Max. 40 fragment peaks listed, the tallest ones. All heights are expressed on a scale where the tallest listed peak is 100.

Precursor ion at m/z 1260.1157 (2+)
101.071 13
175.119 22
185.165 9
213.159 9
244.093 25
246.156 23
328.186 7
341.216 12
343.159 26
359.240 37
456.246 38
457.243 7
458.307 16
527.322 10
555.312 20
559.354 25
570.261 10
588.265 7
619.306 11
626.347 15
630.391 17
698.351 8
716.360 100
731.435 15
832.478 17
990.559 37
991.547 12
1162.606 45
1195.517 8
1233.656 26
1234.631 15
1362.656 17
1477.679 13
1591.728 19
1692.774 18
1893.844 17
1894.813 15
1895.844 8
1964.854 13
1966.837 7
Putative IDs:
#1 LVQDVADNTNESAGDGTTTATVLAR (prob. 0.99)
Mods: none; Mass error: +0.9 ppm; Matched intensity: 73%; Cleavages seen: 16 of 24; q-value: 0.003; Precursor neutral mass: 2518.217 Da
Ions assigned:
101.071 13 imm(Q)
175.119 22 y1
185.165 9 a2
213.159 9 b2
244.093 25 int. QD
246.156 23 y2
328.186 7 none
341.216 12 b3
343.159 26 int. VQD
359.240 37 y3
456.246 38 b4
457.243 7 none
458.307 16 y4
527.322 10 none
555.312 20 b5
559.354 25 y5
570.261 10 none
588.265 7 none
619.306 11 none
626.347 15 b6
630.391 17 y6
698.351 8 none
716.360 100 y15-H2O++
731.435 15 y7
832.478 17 y8
990.559 37 y10
991.547 12 none
1162.606 45 y12
1195.517 8 none
1233.656 26 y13
1234.631 15 none
1362.656 17 none
1477.679 13 none
1591.728 19 none
1692.774 18 none
1893.844 17 y19
1894.813 15 none
1895.844 8 none
1964.854 13 none
1966.837 7 none

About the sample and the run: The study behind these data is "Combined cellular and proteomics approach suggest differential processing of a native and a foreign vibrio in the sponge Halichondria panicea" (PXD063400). Sponge cells dissociated in Ca/Mg-free seawater with EDTA, lysed in urea/Triton buffer, SP3 clean-up, reduction/alkylation, trypsin/Lys-C digestion, C18 tip desalting; label-free LC-MS/MS on Q Exactive Plus, data-dependent acquisition. Sample conditions: organism: Halichondria panicea; material: dissociated sponge cells. The protease used was trypsin. Fragment spectra were generated by HCD and measured on Q Exactive Plus.